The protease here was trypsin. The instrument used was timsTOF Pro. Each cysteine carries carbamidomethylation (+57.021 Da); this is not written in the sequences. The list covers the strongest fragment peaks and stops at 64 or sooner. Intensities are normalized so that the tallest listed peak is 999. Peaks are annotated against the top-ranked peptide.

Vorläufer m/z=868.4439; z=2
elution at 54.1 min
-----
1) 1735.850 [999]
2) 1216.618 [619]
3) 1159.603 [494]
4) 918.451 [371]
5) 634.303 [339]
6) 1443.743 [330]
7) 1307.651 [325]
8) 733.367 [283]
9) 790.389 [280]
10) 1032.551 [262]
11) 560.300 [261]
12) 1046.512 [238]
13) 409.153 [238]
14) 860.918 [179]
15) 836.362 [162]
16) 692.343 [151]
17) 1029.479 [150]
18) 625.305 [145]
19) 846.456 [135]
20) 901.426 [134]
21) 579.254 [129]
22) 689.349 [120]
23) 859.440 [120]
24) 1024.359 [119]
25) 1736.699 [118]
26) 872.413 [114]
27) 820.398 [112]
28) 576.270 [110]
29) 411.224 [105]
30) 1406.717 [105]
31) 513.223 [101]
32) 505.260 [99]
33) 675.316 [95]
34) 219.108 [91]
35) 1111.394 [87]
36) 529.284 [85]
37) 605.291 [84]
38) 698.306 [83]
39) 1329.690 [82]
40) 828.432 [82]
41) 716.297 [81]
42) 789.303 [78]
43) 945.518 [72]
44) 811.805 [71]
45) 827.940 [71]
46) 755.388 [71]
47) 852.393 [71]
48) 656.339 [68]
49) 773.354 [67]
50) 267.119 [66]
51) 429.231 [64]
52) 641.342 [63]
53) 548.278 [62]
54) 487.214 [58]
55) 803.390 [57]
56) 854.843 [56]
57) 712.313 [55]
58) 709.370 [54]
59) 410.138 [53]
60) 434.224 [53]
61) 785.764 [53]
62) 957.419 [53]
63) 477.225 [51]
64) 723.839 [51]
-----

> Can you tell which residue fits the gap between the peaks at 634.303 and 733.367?
Difference 99.064, in line with valine (V) (residue mass 99.068).

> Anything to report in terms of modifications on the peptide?
Yes, it bears oxidation on M5.

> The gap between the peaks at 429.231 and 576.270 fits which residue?
The observed gap, 147.039, agrees with the residue mass of methionine (M) with oxidation, 147.035.

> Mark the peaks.
* 434.224 = y4
* 505.260 = y5 +A
* 634.303 = y6 +E
* 733.367 = y7 +V
* 846.456 = y8 +L
* 945.518 = y9 +V
* 1032.551 = y10 +S
* 1307.651 = y12 +M(ox)Q
* 1406.717 = y13 +V
* 429.231 = b4
* 576.270 = b5 +M(ox)
* 803.390 = y15-NH3++
* 411.224 = b4-H2O
* 773.354 = b7-H2O
* 872.413 = b8-H2O
* 548.278 = a5
* 859.440 = precursor-H2O++

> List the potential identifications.
1. IDTVM(ox)QSVLVEAEGTK, 0.99
Probably co-isolated: YMNLGLQQTEGQDLK/2 at m/z 869.43, with b3 409.153, y5 560.300, b5 579.254, y6 689.349, b6 692.343, y7 790.389, b7 820.398, y8 918.451, y9 1046.512, y11 1216.618, y12 1329.690, y13 1443.743